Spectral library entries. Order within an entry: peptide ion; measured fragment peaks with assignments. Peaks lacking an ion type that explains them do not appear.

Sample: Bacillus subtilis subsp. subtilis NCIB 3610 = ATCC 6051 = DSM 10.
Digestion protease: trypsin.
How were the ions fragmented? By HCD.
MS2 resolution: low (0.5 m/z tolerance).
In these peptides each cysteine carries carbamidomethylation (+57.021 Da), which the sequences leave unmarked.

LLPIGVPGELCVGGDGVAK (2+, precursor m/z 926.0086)
• 218.22 — 308 "y2",
• 227.23 — 505 "b2",
• 296.13 — 89 "a3",
• 300.17 — 136 "y3-NH3",
• 324.15 — 340 "b3",
• 374.19 — 378 "y4",
• 437.28 — 125 "b4",
• 466.25 — 223 "a5",
• 494.30 — 406 "b5",
• 565.28 — 741 "a6",
• 593.52 — 999 "b6",
• 603.16 — 712 "y7",
• 604.15 — 159 "y7 13C",
• 629.70 — 775 "y13(2+)",
• 702.30 — 344 "y8",
• 703.27 — 101 "y8 13C",
• 813.01 — 851 "y17(2+)",
• 862.30 — 447 "y9",
• 863.37 — 134 "y9 13C",
• 876.41 — 325 "b9",
• 975.56 — 400 "y10",
• 1161.45 — 325 "y12",
• 1162.49 — 129 "y12 13C"
ID confidence: 99%

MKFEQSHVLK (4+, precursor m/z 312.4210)
• 248.86 — 594 "y4(2+)",
• 260.08 — 999 "y2 or b2",
• 292.26 — 220 "y5(2+)",
• 359.31 — 391 "y3",
• 407.17 — 206 "b3",
• 583.28 — 177 "y5"
ID confidence: 95%

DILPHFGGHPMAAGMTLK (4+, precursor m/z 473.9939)
• 201.16 — 999 "a2",
• 229.07 — 319 "b2",
• 260.14 — 198 "y2",
• 342.28 — 78 "b3",
• 343.26 — 87 "y3-H2O",
• 439.04 — 86 "b4",
• 460.44 — 455 "y9(2+)",
• 485.74 — 494 "y14(3+)",
• 518.16 — 620 "y15(3+)",
• 536.22 — 116 "b10(2+)",
• 549.45 — 126 "y5",
• 659.28 — 202 "y13(2+)",
• 691.29 — 222 "y7",
• 728.16 — 234 "y14(2+)",
• 919.49 — 120 "y9"
ID confidence: 99%